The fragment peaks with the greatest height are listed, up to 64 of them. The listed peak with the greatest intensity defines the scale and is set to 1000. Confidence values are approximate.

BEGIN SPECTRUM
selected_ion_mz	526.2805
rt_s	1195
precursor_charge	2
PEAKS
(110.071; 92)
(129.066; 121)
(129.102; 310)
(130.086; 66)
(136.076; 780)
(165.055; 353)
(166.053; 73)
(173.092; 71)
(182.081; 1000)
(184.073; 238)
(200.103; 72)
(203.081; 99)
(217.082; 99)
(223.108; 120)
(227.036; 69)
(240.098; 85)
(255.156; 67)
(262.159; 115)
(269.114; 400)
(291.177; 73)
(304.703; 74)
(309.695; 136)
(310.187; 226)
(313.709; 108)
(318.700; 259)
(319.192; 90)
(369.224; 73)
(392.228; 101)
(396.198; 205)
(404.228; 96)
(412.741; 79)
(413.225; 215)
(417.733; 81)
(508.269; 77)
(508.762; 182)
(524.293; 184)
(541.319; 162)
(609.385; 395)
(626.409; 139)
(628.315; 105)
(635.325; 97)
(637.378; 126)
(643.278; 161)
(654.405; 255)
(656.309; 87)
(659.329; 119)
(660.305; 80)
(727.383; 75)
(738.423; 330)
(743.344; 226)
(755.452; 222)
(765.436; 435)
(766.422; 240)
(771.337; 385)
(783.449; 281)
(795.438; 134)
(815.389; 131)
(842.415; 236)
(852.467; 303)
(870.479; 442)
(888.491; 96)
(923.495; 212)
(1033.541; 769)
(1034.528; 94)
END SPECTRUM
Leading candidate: QQRKLESY (0.99)
Chemical formula: C45H74N14O15 | Mass error: +0.6 ppm | Intensity explained: 51% | Bond coverage: 7 of 7 | Protein: Terminal nucleotidyltransferase 5A (TENT5A, Q96IP4) | Location: 332-339 | Species: Homo sapiens | Observed mass: 1050.546 Da | Order not fixed by the main ion series: none
Assigned peaks:
136.076 Imm-Y
182.081 y1
217.082 internal ES
240.098 b2-17
262.159 b4-18^2
269.114 y2
318.700 b5-18^2
319.192 b5-17^2
392.228 b6^2
396.198 b3-17
413.225 b3
524.293 b4-17
541.319 b4
626.409 a5
637.378 b5-17
654.405 b5
755.452 a6
765.436 b6-18
766.422 b6-17
783.449 b6
795.438 y6
852.467 b7-18
870.479 b7
923.495 y7

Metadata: Organism(s): Homo sapiens. Sample conditions: material: lung tumor tissue; clinical group: non-small cell lung carcinoma; extract: MHC class I immunoprecipitation (W6/32), eluted peptides. Digestion: none; peptides measured without protease treatment. Mass spectrometer used: orbitrap.